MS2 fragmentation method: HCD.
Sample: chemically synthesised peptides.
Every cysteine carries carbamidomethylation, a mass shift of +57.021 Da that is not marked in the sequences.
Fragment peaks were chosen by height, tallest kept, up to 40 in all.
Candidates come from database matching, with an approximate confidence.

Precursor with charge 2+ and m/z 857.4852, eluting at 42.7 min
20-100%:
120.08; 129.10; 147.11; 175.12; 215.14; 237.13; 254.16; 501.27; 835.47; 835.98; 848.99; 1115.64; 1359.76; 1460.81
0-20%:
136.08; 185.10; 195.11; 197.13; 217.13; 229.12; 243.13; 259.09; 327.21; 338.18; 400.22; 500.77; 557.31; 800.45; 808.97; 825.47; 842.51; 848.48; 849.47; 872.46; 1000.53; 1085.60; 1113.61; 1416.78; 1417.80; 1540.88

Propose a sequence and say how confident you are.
{"PRTPFTTAQLLALER": "99%"}

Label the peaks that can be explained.
- y1, 175.12
- y12, 1359.76
- b2, 254.16
- y10, 1115.64
- b2-NH3, 237.13
- Imm-F, 120.08
- internal-LE-CO, 215.14
- parent-NH3++, 848.99
- y13, 1460.81
- b9++ 13C, 501.27
- parent-H2O++, 848.48
- b9, 1000.53
- b9++, 500.77
- a3, 327.21
- b10++, 557.31
- y3-NH3, 400.22
- b10, 1113.61
- b3-NH3, 338.18
- internal-LE, 243.13
- b8, 872.46
- y14-NH3++, 800.45
- y7, 842.51
- y7-NH3, 825.47
- y14++, 808.97

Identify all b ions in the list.
b2, b8, b9 and b10.

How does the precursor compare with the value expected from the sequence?
Since the calculated m/z is 857.4860, the error works out to -0.9 ppm.

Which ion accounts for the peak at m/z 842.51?
That peak, m/z 842.51, is y7: the last 7 residues (QLLALER), charge 1+.

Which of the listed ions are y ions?
y1, y7, y10, y12, y13 and y14.